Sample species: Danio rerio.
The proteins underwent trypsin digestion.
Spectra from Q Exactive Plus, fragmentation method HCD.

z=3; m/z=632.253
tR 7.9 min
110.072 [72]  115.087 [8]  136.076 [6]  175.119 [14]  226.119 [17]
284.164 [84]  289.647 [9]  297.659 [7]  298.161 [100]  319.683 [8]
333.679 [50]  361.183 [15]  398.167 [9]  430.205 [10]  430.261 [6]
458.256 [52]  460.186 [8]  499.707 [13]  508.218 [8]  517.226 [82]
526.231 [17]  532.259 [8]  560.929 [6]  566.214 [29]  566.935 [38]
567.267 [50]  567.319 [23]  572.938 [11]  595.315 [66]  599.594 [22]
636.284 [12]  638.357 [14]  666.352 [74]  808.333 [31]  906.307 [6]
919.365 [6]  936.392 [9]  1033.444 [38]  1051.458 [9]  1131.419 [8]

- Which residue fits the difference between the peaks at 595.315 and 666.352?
  The step is 71.037; alanine (A) has residue mass 71.037 and matches it.

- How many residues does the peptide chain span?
  Residue count: 14.

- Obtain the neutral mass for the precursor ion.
  Multiplying (m/z − 1.00728) by 3 gives a neutral mass of 1893.737 Da.

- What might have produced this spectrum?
  [+229.1629]-NNHAPQGDS[+79.9663]HS[+79.9663]GER (0.99)

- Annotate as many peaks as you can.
  imm(H) (110.072) | y1 (175.119) | internal PQ (226.119) | b3-NH3^2 (289.647) | b3^2 (298.161) | b4^2 (333.679) | y3 (361.183) | internal PQGD (398.167) | y4-H3PO4 (430.205) | a2 (430.261) | b2 (458.256) | b8^2 (532.259) | y10-H3PO4^2 (566.214) | y5-H3PO4 (567.267) | a3 (567.319) | b3 (595.315) | precursor-H3PO4^3 (599.594) | a4 (638.357) | b4 (666.352) | y8-H3PO4 (906.307) | y10-H3PO4 (1131.419)

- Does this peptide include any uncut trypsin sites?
  The peptide contains none.

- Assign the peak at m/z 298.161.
  m/z 298.161 is due to b3^2, that is, the first 3 residues (NNH), charge 2+.